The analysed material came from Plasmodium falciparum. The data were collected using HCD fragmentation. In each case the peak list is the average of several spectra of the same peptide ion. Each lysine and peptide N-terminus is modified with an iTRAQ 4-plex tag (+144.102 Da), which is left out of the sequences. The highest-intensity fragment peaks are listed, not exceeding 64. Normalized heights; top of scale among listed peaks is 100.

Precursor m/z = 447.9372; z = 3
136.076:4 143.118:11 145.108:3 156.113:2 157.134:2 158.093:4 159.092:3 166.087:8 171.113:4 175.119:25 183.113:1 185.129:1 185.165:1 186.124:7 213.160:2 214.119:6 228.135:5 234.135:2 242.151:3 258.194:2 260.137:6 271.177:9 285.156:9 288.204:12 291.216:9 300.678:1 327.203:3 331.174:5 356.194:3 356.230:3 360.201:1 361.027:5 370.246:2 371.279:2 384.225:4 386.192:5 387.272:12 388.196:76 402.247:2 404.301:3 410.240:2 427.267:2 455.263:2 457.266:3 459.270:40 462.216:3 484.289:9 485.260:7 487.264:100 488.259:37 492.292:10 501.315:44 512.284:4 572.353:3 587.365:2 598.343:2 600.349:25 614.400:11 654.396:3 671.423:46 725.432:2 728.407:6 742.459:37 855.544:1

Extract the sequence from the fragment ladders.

The precursor has m/z 447.9372 and charge 3+, which gives a neutral mass of 1340.790 Da.

For the y series, read from the C-terminus and start from water plus a proton (19.018):
y1 175.119: +156.101 = R
y2 288.204: +113.085 = L/I
y3 387.272: +99.068 = V
y4 501.315: +114.043 = N
y5 614.400: +113.085 = L/I
y6 671.423: +57.023 = G
y7 742.459: +71.036 = A
y8 855.544: +113.085 = L/I
Difference between MH+ and the last y ion: 486.25 = a gap that this step does not resolve

b ladder as read from the N-terminus, with a proton (1.007) as the base:
b1 260.137: +259.130 = D with the terminal +144.10
b2 331.174: +71.037 = A
b3 388.196: +57.022 = G
b4 487.264: +99.068 = V
b5 600.349: +113.085 = L/I
b? 728.407: +128.058 = a gap that could be Q, or A + G

The match is DAGVIAGLNVLR (calculated mass 1340.790 Da). The masses do not tell L from I, so that choice is not read from the ladders.

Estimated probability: 0.99
Peak annotations:
175.12	y1+
288.20	y2+
387.27	y3+
501.32	y4+
614.40	y5+
671.42	y6+
742.46	y7+
855.54	y8+
260.14	b1+
331.17	b2+
388.20	b3+
487.26	b4+
600.35	b5+
728.41	b7+
158.09	y1-NH3+
271.18	y2-NH3+
370.25	y3-NH3+
484.29	y4-NH3+
654.40	y6-NH3+
725.43	y7-NH3+
360.20	a3+
459.27	a4+
572.35	a5+
143.12	internal GL-CO
157.13	internal IA-CO
171.11	internal GL
185.13	internal IA
185.17	internal VI-CO
186.12	internal NV-CO
213.16	internal VI
214.12	internal NV
228.14	internal LN
242.15	internal IAG
285.16	internal GLN
327.20	internal LNV
356.19	internal AGLN
384.23	internal GLNV
145.11	tag ion
488.26	b4+ 13C